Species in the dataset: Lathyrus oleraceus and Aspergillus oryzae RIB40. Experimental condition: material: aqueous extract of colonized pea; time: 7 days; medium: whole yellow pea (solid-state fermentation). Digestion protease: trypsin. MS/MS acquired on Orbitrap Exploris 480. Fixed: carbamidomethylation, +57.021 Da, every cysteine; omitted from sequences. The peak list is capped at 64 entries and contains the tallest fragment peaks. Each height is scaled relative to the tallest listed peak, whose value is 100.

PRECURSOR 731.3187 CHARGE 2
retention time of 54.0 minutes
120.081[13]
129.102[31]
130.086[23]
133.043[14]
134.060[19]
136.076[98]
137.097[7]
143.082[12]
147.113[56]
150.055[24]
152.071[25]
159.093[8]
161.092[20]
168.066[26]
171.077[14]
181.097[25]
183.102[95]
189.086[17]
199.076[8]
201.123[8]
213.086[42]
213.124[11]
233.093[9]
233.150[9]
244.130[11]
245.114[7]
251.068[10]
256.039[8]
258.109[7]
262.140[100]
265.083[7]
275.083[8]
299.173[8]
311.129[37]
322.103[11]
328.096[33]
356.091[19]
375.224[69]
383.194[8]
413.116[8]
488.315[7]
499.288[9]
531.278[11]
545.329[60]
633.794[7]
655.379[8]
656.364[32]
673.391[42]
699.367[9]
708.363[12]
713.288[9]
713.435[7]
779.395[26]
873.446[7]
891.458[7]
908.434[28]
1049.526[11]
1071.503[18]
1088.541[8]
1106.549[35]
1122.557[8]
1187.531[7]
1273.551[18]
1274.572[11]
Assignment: STSDYEADFDALK (99%)
Calculated monoisotopic mass: 1460.6307 Da; Mass error: -5.4 ppm; Explained intensity: 28%; Bonds covered: 6 of 12; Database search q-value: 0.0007; Protein: glucan 1,3-beta-glucosidase (AO090038000279, Q2U2X7); Precursor neutral mass: 1460.623 Da; Order not fixed by the main ion series: S1-T2, S3-D4, D8-L12
Peak labels:
Y immonium 136.076
y1 147.113
y1-H2O 129.102
y8 908.434
y7 779.395
y1-NH3 130.086
a2 161.092
y9 1071.503
y11 1273.551
b2 189.086
b2-H2O 171.077
F immonium 120.081
y6 708.363
b3-H2O 258.109